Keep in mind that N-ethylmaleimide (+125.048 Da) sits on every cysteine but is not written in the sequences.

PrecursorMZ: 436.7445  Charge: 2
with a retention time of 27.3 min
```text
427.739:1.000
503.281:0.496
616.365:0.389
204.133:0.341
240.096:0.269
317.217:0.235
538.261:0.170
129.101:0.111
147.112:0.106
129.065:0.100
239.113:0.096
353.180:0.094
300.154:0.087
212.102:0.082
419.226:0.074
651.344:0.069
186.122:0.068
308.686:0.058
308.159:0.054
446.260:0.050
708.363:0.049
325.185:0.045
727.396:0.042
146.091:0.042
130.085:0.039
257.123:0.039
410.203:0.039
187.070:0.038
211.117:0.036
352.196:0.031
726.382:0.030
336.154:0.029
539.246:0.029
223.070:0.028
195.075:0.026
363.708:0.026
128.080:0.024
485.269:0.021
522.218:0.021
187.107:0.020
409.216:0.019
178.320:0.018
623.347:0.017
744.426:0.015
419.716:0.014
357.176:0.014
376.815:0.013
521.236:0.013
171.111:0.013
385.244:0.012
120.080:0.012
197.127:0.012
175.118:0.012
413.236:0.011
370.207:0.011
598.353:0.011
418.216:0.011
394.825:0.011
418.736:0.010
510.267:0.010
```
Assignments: 147.112 y1, 204.133 y2, 317.217 y3, 446.260 y4, 503.281 y5, 616.365 y6, 308.686 y6^2, 744.426 y7, 257.123 b2, 370.207 b3, 726.382 b7, 129.101 y1-H2O, 130.085 y1-NH3, 186.122 y2-H2O, 187.107 y2-NH3, 485.269 y5-H2O, 598.353 y6-H2O, 727.396 y7-NH3, 363.708 y7-H2O^2, 239.113 b2-H2O, 240.096 b2-NH3, 352.196 b3-H2O, 353.180 b3-NH3, 409.216 b4-H2O, 410.203 b4-NH3, 538.261 b5-H2O, 539.246 b5-NH3, 651.344 b6-H2O, 708.363 b7-H2O, 427.739 p-H2O^2, 171.111 internal LG, 187.070 internal GE, 300.154 internal LGE, 357.176 internal GEIG, 413.236 internal LGEI
Proposed peptides:
  QQLGEIGK: near certain
PTMs: none | Monoisotopic mass: 871.4763 Da | Mass error: -2.2 ppm | Share of listed intensity explained: 85% | Backbone bonds with an ion: 7 of 7 | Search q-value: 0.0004 | Stretches of unproven order: none

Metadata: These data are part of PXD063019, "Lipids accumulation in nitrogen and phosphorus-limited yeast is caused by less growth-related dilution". The study's record names Yarrowia lipolytica and Rhodotorula toruloides. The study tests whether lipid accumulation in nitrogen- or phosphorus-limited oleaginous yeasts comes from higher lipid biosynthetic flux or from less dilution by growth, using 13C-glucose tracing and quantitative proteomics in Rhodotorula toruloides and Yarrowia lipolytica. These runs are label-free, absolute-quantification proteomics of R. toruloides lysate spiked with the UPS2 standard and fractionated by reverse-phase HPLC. Digestion protease: trypsin. Fragmentation = HCD.